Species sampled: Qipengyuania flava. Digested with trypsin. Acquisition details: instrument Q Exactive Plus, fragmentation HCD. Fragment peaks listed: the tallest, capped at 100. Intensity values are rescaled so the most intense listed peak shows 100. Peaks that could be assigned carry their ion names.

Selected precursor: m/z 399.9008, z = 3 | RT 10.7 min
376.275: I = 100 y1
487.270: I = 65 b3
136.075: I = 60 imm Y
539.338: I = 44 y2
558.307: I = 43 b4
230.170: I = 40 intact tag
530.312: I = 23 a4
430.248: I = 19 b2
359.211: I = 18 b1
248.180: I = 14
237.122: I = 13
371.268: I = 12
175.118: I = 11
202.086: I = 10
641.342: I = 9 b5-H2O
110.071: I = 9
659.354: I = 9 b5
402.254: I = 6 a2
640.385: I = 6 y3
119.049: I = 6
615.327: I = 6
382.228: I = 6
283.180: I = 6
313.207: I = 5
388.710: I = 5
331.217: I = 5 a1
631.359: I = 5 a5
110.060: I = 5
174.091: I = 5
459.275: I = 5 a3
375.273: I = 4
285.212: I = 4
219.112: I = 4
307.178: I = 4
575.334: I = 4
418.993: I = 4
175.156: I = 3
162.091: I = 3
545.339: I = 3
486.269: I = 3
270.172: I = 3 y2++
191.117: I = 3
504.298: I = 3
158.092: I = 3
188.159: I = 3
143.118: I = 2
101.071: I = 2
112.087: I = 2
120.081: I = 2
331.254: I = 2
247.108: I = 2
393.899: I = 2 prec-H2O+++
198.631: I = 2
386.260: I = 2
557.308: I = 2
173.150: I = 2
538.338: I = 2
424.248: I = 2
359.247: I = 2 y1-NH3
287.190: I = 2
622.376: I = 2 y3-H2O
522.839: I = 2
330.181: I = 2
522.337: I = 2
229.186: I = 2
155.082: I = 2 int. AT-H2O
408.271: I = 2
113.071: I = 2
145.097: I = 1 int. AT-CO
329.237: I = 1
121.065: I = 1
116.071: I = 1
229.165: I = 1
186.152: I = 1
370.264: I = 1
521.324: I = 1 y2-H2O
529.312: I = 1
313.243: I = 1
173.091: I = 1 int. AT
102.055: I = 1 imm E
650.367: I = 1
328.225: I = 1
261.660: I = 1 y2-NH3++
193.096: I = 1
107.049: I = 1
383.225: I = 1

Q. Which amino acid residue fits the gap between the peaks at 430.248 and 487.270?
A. That is a gap of 57.022, so it matches glycine (G) (residue mass 57.021).

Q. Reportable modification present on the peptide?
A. The answer is yes: a TMT 6/10/11-plex tag on the N-terminus and a TMT 6/10/11-plex tag on K7.

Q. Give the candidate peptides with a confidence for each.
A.
* [+229.1629]-EAGATYK[+229.1629] (99%)

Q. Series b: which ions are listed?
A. b1, b2, b3, b4 and b5.

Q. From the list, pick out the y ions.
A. y1, y2 and y3.

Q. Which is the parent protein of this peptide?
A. Large ribosomal subunit protein uL10 (rplJ, A0A222ERX4), residues 45 to 51.

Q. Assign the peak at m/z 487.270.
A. The ion at m/z 487.270 is b3, corresponding to the first 3 residues (EAG), charge 1+.